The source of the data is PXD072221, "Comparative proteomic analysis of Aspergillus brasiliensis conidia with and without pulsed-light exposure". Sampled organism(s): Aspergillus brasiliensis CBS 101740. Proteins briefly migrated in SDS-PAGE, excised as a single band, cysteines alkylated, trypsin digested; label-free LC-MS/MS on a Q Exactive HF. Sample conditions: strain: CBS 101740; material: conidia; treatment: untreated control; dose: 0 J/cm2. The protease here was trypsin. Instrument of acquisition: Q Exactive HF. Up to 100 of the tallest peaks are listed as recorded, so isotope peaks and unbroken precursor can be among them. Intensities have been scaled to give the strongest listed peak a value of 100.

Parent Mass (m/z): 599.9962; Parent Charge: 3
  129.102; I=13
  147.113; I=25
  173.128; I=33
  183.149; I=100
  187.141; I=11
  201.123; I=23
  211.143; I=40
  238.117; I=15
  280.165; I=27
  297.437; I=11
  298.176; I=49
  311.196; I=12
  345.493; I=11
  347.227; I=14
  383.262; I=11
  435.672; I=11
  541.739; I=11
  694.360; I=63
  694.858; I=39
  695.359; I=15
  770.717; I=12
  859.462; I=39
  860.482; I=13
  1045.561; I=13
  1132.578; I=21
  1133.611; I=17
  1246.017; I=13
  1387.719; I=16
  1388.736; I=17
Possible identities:
1. PISIPSASSVHDLFSLK: 99%
Chemical formula: C82H132N20O25 | Calculated mass: 1796.9672 Da | Error: -0.3 ppm | Share of listed intensity explained: 76% | Precursor neutral mass: 1796.967 Da | Termini: one end was not made by the enzyme | Order not fixed by the main ion series: P1-I2, P5-A7, S9-V10, H11-F14, S15-L16
Assignments: 183.149 = a2, 694.360 = y13 2+, 298.176 = b3, 211.143 = b2, 859.462 = y7, 694.858 = y13 2+ isotope, 173.128 = internal-IS-CO, 280.165 = b3-H2O, 147.113 = y1, 201.123 = internal-IS, 1132.578 = y10, 1387.719 = y13, 695.359 = y13 2+ 2nd isotope, 347.227 = y3, 1045.561 = y9, 129.102 = y1-H2O